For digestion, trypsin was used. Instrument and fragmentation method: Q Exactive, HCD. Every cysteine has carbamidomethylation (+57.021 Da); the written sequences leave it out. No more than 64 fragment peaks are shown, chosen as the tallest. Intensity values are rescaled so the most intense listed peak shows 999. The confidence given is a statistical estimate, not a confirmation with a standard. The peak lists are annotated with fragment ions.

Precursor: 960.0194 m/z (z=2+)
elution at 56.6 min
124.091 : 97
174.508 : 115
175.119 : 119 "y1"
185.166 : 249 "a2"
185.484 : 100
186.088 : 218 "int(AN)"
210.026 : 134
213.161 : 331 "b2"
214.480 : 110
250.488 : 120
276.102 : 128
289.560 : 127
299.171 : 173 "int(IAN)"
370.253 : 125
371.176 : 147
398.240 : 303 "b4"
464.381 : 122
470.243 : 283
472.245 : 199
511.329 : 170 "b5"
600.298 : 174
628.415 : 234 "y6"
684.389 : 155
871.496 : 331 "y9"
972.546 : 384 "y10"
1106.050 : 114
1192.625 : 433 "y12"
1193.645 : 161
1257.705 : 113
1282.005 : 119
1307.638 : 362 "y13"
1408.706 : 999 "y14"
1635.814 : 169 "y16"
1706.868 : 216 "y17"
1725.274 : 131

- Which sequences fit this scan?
  VIANITDGYTGADLAGLVR
How sure: 0.99

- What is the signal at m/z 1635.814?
  m/z 1635.814, ion y16, the last 16 residues (NITDGYTGADLAGLVR), charge 1+.

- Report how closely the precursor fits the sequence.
  Calc. m/z 960.0153, error +4.3 ppm.

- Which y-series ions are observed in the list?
  y1, y6, y9, y10, y12, y13, y14, y16 and y17.

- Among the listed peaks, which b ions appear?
  b2, b4 and b5.